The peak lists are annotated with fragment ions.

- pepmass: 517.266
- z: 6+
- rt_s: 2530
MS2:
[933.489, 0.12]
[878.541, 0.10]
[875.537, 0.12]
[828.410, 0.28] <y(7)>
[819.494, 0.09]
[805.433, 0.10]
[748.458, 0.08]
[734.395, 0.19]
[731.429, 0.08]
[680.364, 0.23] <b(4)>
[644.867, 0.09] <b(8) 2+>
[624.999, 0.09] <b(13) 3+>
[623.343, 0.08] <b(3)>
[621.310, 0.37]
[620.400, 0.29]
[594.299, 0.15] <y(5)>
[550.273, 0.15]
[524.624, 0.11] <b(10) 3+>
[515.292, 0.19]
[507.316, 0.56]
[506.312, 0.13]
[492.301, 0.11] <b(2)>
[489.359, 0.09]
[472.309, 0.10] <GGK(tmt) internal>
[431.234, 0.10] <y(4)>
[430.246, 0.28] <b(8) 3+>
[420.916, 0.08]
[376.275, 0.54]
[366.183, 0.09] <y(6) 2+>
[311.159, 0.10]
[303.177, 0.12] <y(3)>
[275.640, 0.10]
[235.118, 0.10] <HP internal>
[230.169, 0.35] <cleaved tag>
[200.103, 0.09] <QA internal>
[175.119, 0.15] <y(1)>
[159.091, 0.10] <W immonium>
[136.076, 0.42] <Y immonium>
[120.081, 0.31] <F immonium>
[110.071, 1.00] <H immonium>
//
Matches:
* (tmt)-VYMGHGGK(tmt)PWVSDFNHPHYQAGR [0.99]
Modifications: a TMT 6/10/11-plex tag on the N-terminus and a TMT 6/10/11-plex tag on K8; Formula: C136[13C]8H206N38[15N]2O35S; Share of listed intensity explained: 56%; Cleavages seen: 12 of 22; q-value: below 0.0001; Organism: Mus musculus; Order taken from the database: V1-Y2, H5-K8, P9-W10, V11-D13, F14-H16, A21-G22

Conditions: Species of origin: Mus musculus. The sample: strain: C57BL/6N; sex: male and female mixed in TMT set. The protease here was trypsin. Fragment spectra were generated by HCD and measured on Orbitrap Exploris 240.